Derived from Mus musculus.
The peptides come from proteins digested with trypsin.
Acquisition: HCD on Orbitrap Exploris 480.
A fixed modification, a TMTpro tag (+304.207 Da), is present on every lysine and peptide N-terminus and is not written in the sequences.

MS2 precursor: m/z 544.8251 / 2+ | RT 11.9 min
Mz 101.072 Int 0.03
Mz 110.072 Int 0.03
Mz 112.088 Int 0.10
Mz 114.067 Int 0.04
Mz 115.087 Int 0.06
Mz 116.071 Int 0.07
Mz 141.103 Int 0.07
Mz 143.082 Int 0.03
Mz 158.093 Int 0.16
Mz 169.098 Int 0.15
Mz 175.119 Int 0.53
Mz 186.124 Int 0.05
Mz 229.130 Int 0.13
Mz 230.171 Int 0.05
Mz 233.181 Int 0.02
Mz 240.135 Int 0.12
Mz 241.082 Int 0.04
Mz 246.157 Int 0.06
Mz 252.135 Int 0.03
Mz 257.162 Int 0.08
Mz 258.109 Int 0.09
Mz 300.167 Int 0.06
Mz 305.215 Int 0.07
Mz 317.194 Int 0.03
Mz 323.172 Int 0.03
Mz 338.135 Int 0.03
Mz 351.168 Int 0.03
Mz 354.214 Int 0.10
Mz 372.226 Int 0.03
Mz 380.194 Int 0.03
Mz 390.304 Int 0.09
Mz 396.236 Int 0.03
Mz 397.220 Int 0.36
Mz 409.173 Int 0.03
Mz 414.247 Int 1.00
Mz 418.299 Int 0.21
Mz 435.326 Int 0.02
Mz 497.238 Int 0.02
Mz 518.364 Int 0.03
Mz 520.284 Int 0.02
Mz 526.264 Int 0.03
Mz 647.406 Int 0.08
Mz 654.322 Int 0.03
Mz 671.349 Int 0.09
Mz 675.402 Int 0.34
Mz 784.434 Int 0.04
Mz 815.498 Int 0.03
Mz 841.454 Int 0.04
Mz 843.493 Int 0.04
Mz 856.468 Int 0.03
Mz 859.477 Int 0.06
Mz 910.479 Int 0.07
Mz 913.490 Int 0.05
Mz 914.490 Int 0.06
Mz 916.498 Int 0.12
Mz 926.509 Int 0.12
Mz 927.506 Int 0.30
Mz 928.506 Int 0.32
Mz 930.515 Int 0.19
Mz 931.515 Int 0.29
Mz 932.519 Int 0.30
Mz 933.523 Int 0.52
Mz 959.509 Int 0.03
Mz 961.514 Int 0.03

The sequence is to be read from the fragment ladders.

With m/z 544.8251 and charge 2+, the precursor has a neutral mass of 1087.636 Da.

y fragments, read from the C-terminus, starting with one water and one proton (19.018):
y1 175.119: +156.101 = R
y2 246.157: +71.038 = A
y3 317.194: +71.037 = A
y4 414.247: +97.053 = P
y6 671.349: +257.102 = possibly A + W, or E + Q
Whole peptide (MH+) minus the last y ion: 417.29 = L/I with the terminal +304.21

With a proton (1.007) as the starting point, the b ladder from the N-terminus reads:
b1 418.299: +417.292 = L/I with the terminal +304.21
b3 675.402: +257.103 = possibly A + W, or E + Q
b5 843.493: +168.091 = possibly A + P
What is left from the last b ion to MH+ less water: 227.14 = possibly A + R, or L/I + N, or Q + V

What the steps support is L{257.103}PAAR; they leave the rest open. Any L could be I.

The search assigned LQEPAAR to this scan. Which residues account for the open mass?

257.103 = QE (calculated 257.101)
Peptide mass: 1087.631 Da (calculated).

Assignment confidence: high, 99%
Ions assigned:
175.119  y(1)
246.157  y(2)
317.194  y(3)
414.247  y(4)
671.349  y(6)
418.299  b(1)
675.402  b(3)
843.493  b(5)
158.093  y(1)-NH3
229.130  y(2)-NH3
300.167  y(3)-NH3
396.236  y(4)-H2O
397.220  y(4)-NH3
526.264  y(5)-NH3
654.322  y(6)-NH3
390.304  a(1)
518.364  a(2)
647.406  a(3)
815.498  a(5)
115.087  internal AA-CO
141.103  internal PA-CO
143.082  internal AA
169.098  internal PA
240.135  internal PAA
258.109  internal QE
101.072  Q immonium
112.088  R-NH3 immonium
305.215  intact tag